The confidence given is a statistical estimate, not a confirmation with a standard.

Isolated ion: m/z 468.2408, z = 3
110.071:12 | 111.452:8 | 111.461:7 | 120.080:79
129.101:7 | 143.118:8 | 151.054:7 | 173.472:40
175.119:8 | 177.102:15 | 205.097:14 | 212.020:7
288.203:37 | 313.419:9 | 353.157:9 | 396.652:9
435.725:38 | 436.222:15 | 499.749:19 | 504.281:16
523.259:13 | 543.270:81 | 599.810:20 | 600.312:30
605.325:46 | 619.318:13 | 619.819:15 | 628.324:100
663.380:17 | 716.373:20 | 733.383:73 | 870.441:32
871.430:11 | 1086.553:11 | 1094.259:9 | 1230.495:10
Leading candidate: FGLSGAHQTSEIR (prob. 0.99)
Molecular formula: C60H95N19O20 | Calculated monoisotopic mass: 1401.7001 Da | Intensity explained: 73% | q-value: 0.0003 | Protein match: Ribosome biogenesis ATPase (SJAG_00599, B6JW30) | Measured neutral mass: 1401.701 Da | Order not shown by the fragments: G5-A6, S10-E11
Fragment ions: immonium H (110.071), immonium F (120.080), y1 (175.119), a2 (177.102), b2 (205.097), y2 (288.203), int(SGAH) (353.157), y7^2+ (435.725), y9^2+ (499.749), y4 (504.281), y10^2+ (543.270), y11^2+ (599.810), y5 (605.325), y12-H2O^2+ (619.318), y12-H2O^2+ iso1 (619.819), y12^2+ (628.324), y6 (733.383), y7 (870.441)

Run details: Source organism: Schizosaccharomyces japonicus. Sample conditions: material: vegetative cells; genotype: Pab2-TurboID fusion; treatment: bait: Pab2-TurboID proximity labeling; extract: streptavidin enrichment of biotinylated proteins. Proteolysis: trypsin. The mass spectrometer used was Orbitrap Fusion, with HCD as the fragmentation method.